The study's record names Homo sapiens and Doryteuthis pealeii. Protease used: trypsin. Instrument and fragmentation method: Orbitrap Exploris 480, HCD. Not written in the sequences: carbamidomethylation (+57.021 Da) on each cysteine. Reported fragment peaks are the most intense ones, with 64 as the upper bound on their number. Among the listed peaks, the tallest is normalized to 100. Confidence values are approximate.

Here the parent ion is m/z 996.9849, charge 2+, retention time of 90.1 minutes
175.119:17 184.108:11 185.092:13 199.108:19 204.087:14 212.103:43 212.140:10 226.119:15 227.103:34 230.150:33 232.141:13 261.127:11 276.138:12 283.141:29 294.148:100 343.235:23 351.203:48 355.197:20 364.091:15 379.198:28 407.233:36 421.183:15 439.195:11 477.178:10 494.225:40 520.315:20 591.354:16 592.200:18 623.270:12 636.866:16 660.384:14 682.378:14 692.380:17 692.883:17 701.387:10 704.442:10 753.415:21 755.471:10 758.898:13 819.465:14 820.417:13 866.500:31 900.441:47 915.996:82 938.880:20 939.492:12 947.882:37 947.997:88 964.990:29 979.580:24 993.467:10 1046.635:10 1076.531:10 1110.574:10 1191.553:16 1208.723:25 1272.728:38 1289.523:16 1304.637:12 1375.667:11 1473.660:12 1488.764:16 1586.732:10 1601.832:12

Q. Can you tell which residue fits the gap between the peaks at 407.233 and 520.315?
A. Gap: 113.082 | Match: leucine or isoleucine (L/I) | Residue mass: 113.084

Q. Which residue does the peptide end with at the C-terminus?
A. It is lysine (K).

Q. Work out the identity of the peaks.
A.
y2 +M[Oxidation]K 294.148
y3 +I 407.233
y4 +L 520.315
y5 +A 591.354
y6 +L 704.442
y7 +D 819.465
y9 +KV 1046.635
y11 +PE 1272.728
y11(2+) 636.866
y12(2+) +E 701.387
y13(2+) +D 758.898
b3 +[Gln->pyro-Glu]-QAT[Phospho] 364.091
b4 +L 477.178
b5 +D 592.200
b11 1289.523
b13 +LA 1473.660
b14 +L 1586.732
y2-64 230.150
y2-18 276.138
y3-64 343.235
y7-64 755.471
y11-64 1208.723
y12-18(2+) 692.380
y12-17(2+) 692.883
b4-98 379.198
b5-98 494.225
b6-98 623.270
b10-98 1076.531
b11-98 1191.553
b12-98 1304.637
b13-98 1375.667
b14-98 1488.764
b15-98 1601.832
p-98(2+) 947.997
p-64(2+) 964.990
int(EP-28) 199.108
int(EP) 227.103
int(IM[Oxidation]) 261.127
int(PEK) 355.197
int(PEKVDL) 682.378

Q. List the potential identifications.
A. [Gln->pyro-Glu]-QAT[Phospho]LDEPEKVDLALIM[Oxidation]K (high, 99%)

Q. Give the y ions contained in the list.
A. y2, y3, y4, y5, y6, y7, y9, y11, y12 and y13.

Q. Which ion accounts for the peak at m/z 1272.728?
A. That peak, m/z 1272.728, is y11: the last 11 residues (PEKVDLALIMK), charge 1+.

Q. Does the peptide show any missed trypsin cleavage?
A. 1, C-terminal to K9.

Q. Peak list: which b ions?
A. b3, b4, b5, b11, b13 and b14.